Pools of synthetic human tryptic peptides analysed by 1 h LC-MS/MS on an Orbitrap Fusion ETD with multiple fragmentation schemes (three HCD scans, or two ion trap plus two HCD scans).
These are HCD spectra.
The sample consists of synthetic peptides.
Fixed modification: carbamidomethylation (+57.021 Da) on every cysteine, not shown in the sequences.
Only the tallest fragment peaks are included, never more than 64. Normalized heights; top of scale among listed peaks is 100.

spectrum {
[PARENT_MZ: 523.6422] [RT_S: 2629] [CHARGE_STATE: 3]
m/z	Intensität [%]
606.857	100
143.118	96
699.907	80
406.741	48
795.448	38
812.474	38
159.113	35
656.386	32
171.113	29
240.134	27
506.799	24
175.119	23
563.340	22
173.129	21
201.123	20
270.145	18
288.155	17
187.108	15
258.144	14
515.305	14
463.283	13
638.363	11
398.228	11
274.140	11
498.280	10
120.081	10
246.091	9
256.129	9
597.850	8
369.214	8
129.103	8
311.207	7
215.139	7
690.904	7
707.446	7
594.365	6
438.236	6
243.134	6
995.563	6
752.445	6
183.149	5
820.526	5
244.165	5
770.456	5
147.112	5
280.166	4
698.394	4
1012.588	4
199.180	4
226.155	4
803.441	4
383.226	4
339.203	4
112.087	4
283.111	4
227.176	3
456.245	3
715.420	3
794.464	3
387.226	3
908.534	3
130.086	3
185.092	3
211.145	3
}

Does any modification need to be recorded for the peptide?
None.

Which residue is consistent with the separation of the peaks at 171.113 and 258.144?
Gap: 87.031 | Match: serine (S) | Residue mass: 87.032

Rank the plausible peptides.
* GISVSLSLPSLPSRR | 99%

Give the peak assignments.
imm. R-NH3 112.087; a2 143.118; SV-CO internal 159.113; b2 171.113; IS-CO internal 173.129; y1 175.119; LP-CO internal 183.149; PS internal 185.092; SV internal 187.108; IS internal 201.123; LP internal 211.145; b3-H2O 240.134; SVS-H2O internal 256.129; b3 258.144; SLS-H2O internal 270.145; SVS internal 274.140; SLS internal 288.155; b4-H2O 339.203; ISVS internal 387.226; y7-NH3^2 398.228; y7^2 406.741; y8^2 463.283; y4-NH3 498.280; y9^2 506.799; y4 515.305; y10^2 563.340; y11-H2O^2 597.850; y11^2 606.857; PSLPSR internal 638.363; y12^2 656.386; y13-H2O^2 690.904; y6-NH3 698.394; y13^2 699.907; y6 715.420; y7-H2O 794.464; y7-NH3 795.448; y7 812.474; y8-NH3 908.534; y9-NH3 995.563; y9 1012.588

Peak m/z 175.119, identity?
m/z 175.119 is labelled y1, which refers to the last residue (R), charge 1+.